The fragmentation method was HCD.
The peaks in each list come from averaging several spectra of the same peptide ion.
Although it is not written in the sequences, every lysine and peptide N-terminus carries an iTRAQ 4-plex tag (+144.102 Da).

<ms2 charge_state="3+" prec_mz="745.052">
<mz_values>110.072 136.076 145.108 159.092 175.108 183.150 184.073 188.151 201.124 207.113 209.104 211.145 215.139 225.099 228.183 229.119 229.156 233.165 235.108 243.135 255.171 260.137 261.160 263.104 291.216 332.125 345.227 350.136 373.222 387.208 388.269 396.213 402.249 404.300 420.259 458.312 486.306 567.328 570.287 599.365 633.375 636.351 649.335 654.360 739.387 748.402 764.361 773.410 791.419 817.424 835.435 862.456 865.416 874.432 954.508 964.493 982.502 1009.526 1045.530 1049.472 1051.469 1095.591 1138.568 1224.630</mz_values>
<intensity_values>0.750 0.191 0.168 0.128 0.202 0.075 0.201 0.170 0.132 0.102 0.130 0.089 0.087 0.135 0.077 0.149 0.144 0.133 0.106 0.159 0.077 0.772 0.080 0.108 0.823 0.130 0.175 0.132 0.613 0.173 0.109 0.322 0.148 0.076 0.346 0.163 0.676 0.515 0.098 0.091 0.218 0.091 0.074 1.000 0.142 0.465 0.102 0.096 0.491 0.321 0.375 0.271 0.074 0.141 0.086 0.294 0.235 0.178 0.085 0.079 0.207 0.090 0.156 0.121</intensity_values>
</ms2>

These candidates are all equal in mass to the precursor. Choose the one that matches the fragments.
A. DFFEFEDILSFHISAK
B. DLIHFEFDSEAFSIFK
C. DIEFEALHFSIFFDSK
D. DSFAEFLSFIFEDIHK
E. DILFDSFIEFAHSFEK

The answer is E. The b and y ion matches total 2 for A, 5 for B, 5 for C, 2 for D and 19 for E.

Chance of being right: 99%
Fragment assignments:
ion	m/z
imm(H)	110.072
cleaved tag	145.108
int(SF-CO)	207.113
int(AH)	209.104
int(IE-CO)	215.139
int(HS)	225.099
int(LF-CO)	233.165
int(SF)	235.108
int(IE)	243.135
b1	260.137
int(LF)	261.160
int(FD)	263.104
y1	291.216
int(FDS-H2O)	332.125
a2	345.227
int(FDS)	350.136
b2	373.222
y5-H2O(2+)	387.208
y5(2+)	396.213
y2-H2O	402.249
y2	420.259
a3	458.312
b3	486.306
y3	567.328
b4	633.375
y4-H2O	636.351
y4	654.360
b5	748.402
y5-H2O	773.410
y5	791.419
b6-H2O	817.424
b6	835.435
y6	862.456
y13-H2O(2+)	865.416
y13(2+)	874.432
a7	954.508
b7-H2O	964.493
b7	982.502
y7	1009.526
b8	1095.591
y8	1138.568
b9	1224.630